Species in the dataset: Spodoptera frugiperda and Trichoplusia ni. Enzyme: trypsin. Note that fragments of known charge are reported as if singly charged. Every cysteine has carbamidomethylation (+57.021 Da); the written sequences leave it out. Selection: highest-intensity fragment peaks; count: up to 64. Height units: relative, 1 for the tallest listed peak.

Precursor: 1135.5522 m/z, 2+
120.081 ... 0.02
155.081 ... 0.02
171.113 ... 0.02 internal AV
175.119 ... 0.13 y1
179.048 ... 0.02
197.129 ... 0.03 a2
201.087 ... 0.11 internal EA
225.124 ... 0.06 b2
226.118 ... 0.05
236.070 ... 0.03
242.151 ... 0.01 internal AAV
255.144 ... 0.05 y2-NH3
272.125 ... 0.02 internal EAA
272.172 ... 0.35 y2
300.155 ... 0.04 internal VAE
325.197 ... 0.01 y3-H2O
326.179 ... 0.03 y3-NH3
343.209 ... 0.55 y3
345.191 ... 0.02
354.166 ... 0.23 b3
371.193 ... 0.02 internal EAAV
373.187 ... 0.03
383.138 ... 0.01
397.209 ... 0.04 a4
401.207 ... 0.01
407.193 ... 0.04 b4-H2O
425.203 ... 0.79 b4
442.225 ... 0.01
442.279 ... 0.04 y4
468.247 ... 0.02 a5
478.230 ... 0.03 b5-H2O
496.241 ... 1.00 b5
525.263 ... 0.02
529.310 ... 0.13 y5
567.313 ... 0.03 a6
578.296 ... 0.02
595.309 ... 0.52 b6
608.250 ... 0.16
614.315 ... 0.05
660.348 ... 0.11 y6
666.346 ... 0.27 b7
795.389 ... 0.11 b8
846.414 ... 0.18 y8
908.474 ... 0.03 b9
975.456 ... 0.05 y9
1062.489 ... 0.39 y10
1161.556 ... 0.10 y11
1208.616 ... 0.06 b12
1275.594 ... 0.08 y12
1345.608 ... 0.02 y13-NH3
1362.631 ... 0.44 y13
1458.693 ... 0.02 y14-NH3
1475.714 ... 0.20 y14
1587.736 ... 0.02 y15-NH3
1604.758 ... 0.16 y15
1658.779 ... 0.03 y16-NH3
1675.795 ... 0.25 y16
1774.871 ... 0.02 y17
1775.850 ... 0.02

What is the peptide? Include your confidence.
[Gln->pyro-Glu]-QLEAAVAEISNVSEGEMSVAPR
Est. probability: 0.99
Also possible: none

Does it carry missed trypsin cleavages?
Zero missed sites.

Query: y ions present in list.
y1, y2, y3, y4, y5, y6, y8, y9, y10, y11, y12, y13, y14, y15, y16 and y17.

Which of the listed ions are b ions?
b2, b3, b4, b5, b6, b7, b8, b9 and b12.